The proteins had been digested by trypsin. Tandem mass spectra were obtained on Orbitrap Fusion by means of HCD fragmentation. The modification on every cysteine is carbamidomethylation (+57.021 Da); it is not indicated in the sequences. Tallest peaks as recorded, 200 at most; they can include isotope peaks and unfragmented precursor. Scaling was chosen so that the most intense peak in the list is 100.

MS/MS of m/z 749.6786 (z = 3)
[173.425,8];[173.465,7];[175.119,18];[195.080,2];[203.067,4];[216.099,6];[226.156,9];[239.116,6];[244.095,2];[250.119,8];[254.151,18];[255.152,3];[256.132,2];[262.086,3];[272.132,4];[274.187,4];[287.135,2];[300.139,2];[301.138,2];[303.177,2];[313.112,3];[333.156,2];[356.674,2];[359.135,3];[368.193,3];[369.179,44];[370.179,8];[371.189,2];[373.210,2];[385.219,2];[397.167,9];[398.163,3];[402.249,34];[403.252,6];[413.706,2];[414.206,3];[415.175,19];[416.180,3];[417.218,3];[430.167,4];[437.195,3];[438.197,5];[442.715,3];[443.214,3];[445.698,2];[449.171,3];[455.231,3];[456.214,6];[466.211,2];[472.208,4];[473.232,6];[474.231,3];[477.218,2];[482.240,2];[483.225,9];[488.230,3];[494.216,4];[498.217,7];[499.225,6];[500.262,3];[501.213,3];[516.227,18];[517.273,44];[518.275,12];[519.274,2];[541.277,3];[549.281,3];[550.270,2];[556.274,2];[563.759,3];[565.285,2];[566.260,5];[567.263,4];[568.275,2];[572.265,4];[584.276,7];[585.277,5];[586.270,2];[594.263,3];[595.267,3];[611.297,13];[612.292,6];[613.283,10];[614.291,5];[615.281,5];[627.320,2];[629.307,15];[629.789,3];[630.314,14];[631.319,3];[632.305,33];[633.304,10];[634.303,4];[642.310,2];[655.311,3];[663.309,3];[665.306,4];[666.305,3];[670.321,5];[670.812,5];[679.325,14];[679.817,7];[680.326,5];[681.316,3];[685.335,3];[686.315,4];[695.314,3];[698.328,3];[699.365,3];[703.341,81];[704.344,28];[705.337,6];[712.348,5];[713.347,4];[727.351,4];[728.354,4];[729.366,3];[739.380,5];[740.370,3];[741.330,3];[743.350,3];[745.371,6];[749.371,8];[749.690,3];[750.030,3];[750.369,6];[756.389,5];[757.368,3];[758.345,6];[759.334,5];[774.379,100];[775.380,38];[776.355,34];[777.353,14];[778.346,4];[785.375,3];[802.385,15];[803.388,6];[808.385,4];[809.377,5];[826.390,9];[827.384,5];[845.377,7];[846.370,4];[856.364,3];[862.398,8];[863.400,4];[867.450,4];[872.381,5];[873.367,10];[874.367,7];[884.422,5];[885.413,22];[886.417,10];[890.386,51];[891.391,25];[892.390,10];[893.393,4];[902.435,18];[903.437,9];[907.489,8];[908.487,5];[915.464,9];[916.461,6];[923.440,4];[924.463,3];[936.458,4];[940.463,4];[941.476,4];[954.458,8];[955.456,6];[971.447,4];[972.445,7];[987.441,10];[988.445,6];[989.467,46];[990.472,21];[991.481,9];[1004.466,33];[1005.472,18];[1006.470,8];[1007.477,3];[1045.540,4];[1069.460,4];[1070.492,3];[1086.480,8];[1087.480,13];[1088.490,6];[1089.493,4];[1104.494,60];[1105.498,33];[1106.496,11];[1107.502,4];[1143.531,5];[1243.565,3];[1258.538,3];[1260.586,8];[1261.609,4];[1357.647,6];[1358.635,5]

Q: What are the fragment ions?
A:
175.119 → y(1)
203.067 → int DS
216.099 → int SQ
226.156 → int PK[Formyl]-CO
239.116 → int HT
244.095 → int DQ
250.119 → a(2)
254.151 → int PK[Formyl]
255.152 → int PK[Formyl] M+1
262.086 → int M[Oxidation]N
274.187 → y(2)
287.135 → int SQA
368.193 → int NPK[Formyl]
369.179 → int PK[Formyl]D
370.179 → int PK[Formyl]D M+1
385.219 → y(3)-NH3
397.167 → b(3)-H2O
402.249 → y(3)
403.252 → y(3) M+1
415.175 → b(3)
416.180 → b(3) M+1
442.715 → y(8)-H2O++
443.214 → y(8)-H2O++ M+1
445.698 → b(7)++
456.214 → int PK[Formyl]DS
483.225 → int NPK[Formyl]D
488.230 → a(4)
494.216 → b(8)++
498.217 → b(4)-H2O
516.227 → b(4)
517.273 → y(4)
518.275 → y(4) M+1
519.274 → y(4) M+2
563.759 → b(9)-NH3++
572.265 → b(9)++
611.297 → b(5)-H2O
612.292 → b(5)-NH3
615.281 → y(5)-NH3
629.307 → b(5)
629.789 → b(10)++
632.305 → y(5)
633.304 → y(5) M+1
634.303 → y(5) M+2
655.311 → int PK[Formyl]DSQA
670.321 → y(12)-H2O++
670.812 → y(12)-NH3++
679.325 → y(12)++
685.335 → y(6)-H2O
686.315 → y(6)-NH3
703.341 → y(6)
704.344 → y(6) M+1
712.348 → b(6)-CH4SO
713.347 → b(6)-CH4SO M+1
727.351 → y(13)-H2O++
758.345 → b(6)-H2O
774.379 → y(7)
775.380 → y(7) M+1
776.355 → b(6)
777.353 → b(6) M+1
826.390 → b(7)-CH4SO
862.398 → a(7)
863.400 → a(7) M+1
872.381 → b(7)-H2O
873.367 → b(7)-NH3
874.367 → b(7)-NH3 M+1
884.422 → y(8)-H2O
885.413 → y(8)-NH3
886.417 → y(8)-NH3 M+1
890.386 → b(7)
891.391 → b(7) M+1
892.390 → b(7) M+2
893.393 → b(7) M+3
902.435 → y(8)
903.437 → y(8) M+1
923.440 → b(8)-CH4SO
971.447 → y(9)-H2O
972.445 → y(9)-NH3
987.441 → b(8)
988.445 → b(8) M+1
989.467 → y(9)
990.472 → y(9) M+1
991.481 → y(9) M+2
1086.480 → y(10)-H2O
1087.480 → y(10)-NH3
1088.490 → y(10)-NH3 M+1
1089.493 → y(10)-NH3 M+2
1104.494 → y(10)
1105.498 → y(10) M+1
1106.496 → y(10) M+2
1107.502 → y(10) M+3
1143.531 → b(9)
1243.565 → y(11)-NH3
1258.538 → b(10)
1260.586 → y(11)
1357.647 → y(12)

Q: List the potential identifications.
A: NYHTLM[Oxidation]NPK[Formyl]DSQAADDQVR
Reliability: 0.90

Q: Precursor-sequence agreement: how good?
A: Against the calculated m/z of 749.6747, the error is +5.2 ppm.

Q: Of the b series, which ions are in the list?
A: b3, b4, b5, b6, b7, b8, b9 and b10.